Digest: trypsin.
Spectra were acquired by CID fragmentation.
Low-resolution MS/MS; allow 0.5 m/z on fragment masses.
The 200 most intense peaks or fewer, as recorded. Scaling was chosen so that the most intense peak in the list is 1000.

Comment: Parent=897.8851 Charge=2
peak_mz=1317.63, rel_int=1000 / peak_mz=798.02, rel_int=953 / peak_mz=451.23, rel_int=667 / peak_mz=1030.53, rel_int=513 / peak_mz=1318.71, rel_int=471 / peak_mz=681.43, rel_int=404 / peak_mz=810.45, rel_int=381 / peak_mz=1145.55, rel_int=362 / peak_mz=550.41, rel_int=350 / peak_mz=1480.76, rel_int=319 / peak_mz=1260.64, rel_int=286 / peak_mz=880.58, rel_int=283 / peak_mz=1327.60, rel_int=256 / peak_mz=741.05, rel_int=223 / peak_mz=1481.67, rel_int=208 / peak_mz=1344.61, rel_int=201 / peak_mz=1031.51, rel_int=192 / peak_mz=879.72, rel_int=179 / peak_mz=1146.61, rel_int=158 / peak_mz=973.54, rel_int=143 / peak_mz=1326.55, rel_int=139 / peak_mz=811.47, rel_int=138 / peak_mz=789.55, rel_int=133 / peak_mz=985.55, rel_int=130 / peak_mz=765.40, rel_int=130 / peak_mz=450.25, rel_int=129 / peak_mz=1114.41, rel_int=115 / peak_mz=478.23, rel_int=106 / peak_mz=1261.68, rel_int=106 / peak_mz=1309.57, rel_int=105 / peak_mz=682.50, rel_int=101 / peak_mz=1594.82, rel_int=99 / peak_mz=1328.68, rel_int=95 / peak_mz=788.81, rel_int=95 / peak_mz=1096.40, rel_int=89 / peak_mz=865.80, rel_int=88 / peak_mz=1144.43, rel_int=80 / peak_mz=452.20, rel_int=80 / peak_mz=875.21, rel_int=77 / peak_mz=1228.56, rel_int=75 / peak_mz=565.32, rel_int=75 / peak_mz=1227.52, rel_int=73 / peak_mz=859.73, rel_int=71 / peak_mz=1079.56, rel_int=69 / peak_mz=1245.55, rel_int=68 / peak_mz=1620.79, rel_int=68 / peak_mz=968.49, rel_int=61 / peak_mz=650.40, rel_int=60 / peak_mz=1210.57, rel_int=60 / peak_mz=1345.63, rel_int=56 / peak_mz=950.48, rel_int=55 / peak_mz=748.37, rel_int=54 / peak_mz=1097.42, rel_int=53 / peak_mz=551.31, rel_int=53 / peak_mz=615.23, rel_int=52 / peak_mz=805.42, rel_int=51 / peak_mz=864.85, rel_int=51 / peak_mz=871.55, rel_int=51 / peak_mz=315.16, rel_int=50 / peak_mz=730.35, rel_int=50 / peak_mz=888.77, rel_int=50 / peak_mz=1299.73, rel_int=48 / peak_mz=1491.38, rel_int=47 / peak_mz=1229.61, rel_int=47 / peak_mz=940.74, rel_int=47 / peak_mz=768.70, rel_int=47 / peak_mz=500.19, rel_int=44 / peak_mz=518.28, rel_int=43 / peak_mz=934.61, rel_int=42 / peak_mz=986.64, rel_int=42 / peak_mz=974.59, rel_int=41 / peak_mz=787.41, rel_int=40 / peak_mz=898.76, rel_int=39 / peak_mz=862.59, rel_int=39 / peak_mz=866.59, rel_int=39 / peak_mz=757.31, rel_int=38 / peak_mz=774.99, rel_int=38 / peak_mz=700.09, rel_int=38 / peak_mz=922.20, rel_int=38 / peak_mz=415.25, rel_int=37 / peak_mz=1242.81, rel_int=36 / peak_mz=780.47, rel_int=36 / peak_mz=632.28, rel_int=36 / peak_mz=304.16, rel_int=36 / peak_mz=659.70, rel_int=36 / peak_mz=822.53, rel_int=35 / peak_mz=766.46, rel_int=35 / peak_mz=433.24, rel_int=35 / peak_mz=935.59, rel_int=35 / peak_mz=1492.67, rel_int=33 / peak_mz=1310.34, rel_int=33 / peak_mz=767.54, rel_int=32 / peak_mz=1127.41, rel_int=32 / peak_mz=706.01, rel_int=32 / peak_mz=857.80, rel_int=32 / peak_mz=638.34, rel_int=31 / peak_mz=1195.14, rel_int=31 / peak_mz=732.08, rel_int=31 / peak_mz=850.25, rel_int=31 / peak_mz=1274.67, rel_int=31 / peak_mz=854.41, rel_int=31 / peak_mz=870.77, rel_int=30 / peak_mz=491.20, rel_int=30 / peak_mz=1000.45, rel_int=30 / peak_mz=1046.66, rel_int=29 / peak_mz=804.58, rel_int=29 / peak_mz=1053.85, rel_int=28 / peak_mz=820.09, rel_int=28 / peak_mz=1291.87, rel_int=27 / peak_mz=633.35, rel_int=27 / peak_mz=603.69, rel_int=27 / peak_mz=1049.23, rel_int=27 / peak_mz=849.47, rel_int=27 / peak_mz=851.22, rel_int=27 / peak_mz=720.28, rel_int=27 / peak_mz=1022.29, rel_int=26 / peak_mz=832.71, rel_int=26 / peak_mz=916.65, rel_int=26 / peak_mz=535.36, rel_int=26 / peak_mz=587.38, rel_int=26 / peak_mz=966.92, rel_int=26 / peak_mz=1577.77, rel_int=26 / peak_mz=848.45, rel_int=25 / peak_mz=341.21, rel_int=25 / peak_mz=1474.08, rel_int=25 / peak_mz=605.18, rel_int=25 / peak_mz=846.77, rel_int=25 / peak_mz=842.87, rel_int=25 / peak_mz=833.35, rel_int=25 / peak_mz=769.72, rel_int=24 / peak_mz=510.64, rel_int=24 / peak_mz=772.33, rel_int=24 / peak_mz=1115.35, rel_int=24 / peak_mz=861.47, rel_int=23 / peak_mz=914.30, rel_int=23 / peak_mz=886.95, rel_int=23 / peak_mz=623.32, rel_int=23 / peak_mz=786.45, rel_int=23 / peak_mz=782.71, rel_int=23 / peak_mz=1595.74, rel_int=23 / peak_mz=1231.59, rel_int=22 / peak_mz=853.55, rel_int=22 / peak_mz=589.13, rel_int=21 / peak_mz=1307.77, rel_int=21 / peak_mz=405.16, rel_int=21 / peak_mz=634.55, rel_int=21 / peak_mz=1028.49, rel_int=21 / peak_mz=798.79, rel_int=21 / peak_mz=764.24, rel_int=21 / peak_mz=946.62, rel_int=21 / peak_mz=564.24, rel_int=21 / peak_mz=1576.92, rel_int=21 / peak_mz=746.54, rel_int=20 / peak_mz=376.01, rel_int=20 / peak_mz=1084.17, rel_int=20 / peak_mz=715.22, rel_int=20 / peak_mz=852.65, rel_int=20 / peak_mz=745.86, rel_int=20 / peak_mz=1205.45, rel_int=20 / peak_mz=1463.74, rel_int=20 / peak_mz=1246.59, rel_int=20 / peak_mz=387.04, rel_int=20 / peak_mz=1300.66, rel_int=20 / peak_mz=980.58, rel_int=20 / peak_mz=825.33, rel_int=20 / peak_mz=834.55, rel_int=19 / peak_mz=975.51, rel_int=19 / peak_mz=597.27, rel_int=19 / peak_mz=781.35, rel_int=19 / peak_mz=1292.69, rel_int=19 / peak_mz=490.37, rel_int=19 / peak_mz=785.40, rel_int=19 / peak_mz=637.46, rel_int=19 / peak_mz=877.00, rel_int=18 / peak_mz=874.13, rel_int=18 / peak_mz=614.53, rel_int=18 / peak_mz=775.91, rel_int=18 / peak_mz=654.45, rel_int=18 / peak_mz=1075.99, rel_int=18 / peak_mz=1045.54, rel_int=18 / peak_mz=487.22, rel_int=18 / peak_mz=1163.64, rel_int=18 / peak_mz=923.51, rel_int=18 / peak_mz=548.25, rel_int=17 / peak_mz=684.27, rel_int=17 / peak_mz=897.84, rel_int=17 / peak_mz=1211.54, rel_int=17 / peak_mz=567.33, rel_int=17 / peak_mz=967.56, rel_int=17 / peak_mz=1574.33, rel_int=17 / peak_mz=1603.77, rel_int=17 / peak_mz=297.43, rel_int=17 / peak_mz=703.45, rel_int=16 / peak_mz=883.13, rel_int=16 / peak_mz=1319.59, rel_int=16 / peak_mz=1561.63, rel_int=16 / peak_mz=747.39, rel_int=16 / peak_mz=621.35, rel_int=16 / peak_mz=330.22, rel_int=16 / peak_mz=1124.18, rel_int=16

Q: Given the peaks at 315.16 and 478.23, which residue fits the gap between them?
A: Observed difference: 163.07. Matching residue: tyrosine (Y). Residue mass: 163.06.

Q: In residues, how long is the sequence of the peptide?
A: 15 amino acid residues.

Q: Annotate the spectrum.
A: 304.16 -> y2, 315.16 -> b3, 450.25 -> a4, 451.23 -> y3, 452.20 -> y3 13C, 478.23 -> b4, 518.28 -> b5-17, 535.36 -> b5, 550.41 -> y4, 551.31 -> y4 13C, 632.28 -> b6-18, 650.40 -> b6, 681.43 -> y5, 682.50 -> y5 13C, 741.05 -> y12^2, 748.37 -> b7-17, 765.40 -> b7, 766.46 -> b7 13C, 798.02 -> y13^2, 805.42 -> b8-17, 810.45 -> y6, 811.47 -> y6 13C, 968.49 -> b9-17, 973.54 -> y7, 974.59 -> y7 13C, 985.55 -> b9, 986.64 -> b9 13C, 1030.53 -> y8, 1031.51 -> y8 13C, 1114.41 -> b10, 1115.35 -> b10 13C, 1145.55 -> y9, 1146.61 -> y9 13C, 1227.52 -> b11-18, 1228.56 -> b11-17, 1229.61 -> b11-17 13C, 1245.55 -> b11, 1246.59 -> b11 13C, 1260.64 -> y10, 1261.68 -> y10 13C, 1317.63 -> y11, 1318.71 -> y11 13C, 1326.55 -> b12-18, 1327.60 -> b12-17, 1328.68 -> b12-17 13C, 1344.61 -> b12, 1345.63 -> b12 13C, 1480.76 -> y12, 1481.67 -> y12 13C, 1594.82 -> y13, 1595.74 -> y13 13C, 1620.79 -> b14

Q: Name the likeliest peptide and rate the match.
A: SLNYGDDGYEMVFER
ID confidence: secure

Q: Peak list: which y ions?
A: y2, y3, y4, y5, y6, y7, y8, y9, y10, y11, y12 and y13.

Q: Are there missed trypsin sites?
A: No missed sites.

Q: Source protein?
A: Trp operon repressor family (SAMN02745229_03042, A0A1M6AV20, Butyrivibrio fibrisolvens), residues 78 to 92.

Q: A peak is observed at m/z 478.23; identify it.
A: It is b4 at m/z 478.23: the first 4 residues (SLNY), charge 1+.